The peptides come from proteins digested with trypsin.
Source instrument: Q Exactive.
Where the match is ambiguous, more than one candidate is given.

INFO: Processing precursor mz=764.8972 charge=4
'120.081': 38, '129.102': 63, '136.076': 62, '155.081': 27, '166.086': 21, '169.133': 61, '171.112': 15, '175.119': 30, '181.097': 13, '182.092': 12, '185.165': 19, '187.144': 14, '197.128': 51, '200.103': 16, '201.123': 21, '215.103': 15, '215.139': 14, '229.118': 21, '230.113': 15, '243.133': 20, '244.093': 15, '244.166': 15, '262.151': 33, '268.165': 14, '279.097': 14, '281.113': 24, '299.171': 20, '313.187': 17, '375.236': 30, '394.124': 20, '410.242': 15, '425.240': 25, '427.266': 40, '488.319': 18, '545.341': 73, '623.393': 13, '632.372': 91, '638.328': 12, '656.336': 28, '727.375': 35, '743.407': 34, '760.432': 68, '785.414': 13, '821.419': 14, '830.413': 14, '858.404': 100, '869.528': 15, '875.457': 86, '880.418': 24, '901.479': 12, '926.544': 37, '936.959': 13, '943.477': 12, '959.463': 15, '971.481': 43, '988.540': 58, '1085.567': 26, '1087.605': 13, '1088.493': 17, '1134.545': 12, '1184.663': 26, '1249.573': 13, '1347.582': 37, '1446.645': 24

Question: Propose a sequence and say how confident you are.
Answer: EDGRVVAMTESGDVKQGLPVLDQSGLISR (prob. 99%)

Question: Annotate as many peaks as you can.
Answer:
mz,ion
169.13,int. PV-CO
171.11,int. VA
175.12,y1
197.13,int. PV
201.12,int. IS
215.10,int. DV
229.12,int. LD
244.09,int. DQ
262.15,y2
268.17,int. GLP
299.17,int. QGL
375.24,y3
425.24,int. PVLD
427.27,int. KQGL
488.32,y4
545.34,y5
632.37,y6
638.33,b6-H2O
656.34,b6
727.38,b7
743.41,y7-NH3
760.43,y7
875.46,y8
880.42,b17++
936.96,b18++
959.46,b9
988.54,y9
1087.61,y10
1184.66,y11
1347.58,b13
1446.65,b14